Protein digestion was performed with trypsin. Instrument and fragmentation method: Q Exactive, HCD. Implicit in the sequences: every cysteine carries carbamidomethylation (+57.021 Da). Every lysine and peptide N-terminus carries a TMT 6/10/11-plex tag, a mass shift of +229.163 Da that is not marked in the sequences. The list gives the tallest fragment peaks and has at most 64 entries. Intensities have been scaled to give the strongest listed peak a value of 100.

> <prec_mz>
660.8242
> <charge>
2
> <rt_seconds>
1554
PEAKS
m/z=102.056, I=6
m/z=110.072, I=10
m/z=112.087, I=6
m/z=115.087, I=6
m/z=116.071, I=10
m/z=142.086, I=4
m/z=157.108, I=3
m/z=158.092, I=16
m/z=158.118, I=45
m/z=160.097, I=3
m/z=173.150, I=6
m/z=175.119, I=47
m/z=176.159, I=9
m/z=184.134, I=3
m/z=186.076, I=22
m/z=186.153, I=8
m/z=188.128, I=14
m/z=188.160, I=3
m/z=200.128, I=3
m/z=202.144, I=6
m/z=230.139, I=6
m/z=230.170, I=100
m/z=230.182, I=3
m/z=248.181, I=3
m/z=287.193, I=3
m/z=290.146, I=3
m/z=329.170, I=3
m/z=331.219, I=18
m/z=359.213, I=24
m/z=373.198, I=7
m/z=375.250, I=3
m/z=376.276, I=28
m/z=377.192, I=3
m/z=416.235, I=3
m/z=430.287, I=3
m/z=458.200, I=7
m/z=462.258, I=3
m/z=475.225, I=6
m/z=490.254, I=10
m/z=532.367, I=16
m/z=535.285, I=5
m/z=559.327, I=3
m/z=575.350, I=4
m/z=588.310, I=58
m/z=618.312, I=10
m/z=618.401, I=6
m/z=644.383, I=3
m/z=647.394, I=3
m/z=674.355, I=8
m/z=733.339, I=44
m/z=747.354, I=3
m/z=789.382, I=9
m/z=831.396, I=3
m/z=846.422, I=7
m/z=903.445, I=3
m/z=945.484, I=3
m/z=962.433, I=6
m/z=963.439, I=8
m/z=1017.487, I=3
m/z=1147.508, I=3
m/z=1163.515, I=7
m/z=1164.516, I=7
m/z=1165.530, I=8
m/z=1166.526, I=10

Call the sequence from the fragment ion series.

Neutral mass 1319.634 Da (precursor m/z 660.8242, 2+).

The y ladder begins at 19.018 (water plus a proton) and is read from the C-terminus:
y1 175.119: +156.101 = R
y? 475.225: +300.106 = possibly H + Y, or N + W (order not shown)
y? 588.310: +113.085 = L/I
y? 831.396: +243.086 = possibly D + Q, or E + N, or G + W (order not shown)
y? 962.433: +131.037 = M
The whole peptide (MH+) lies 358.21 above the last y ion, matching E with the terminal +229.16

b series from the N-terminal end, starting value H+ (1.007):
b1 359.213: +358.206 = E with the terminal +229.16
b2 490.254: +131.041 = M
b3 618.312: +128.058 = Q
b4 733.339: +115.027 = D
b5 846.422: +113.083 = L/I
b6 903.445: +57.023 = G
b? 1017.487: +114.042 = possibly N, or G + G
Going from the last b ion to the whole peptide (MH+ minus water): 285.14 = possibly E + R, or V + W (order not shown)

Across the two ladders, b 1017.487 to the complement of y 175.119: 129.04 = E

The steps fix EMQDLG[114.042]ER, where a mass stands for residues that they leave open. L stands for leucine or isoleucine, which have the same mass.

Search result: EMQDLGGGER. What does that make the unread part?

GG weighs 114.043, for the gap of 114.042.
Total: 1319.634 Da calculated, 1319.634 Da from the precursor.

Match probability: 0.99
Interpreted peaks: 102.056 [immonium E], 112.087 [immonium R-17], 157.108 [y1-18], 158.092 [y1-17], 175.119 [y1], 230.170 [cleaved tag], 331.219 [a1], 359.213 [b1], 458.200 [y5-17], 462.258 [a2], 475.225 [y5], 490.254 [b2], 588.310 [y6], 618.312 [b3], 733.339 [b4], 831.396 [y8], 846.422 [b5], 903.445 [b6], 962.433 [y9], 1017.487 [b8]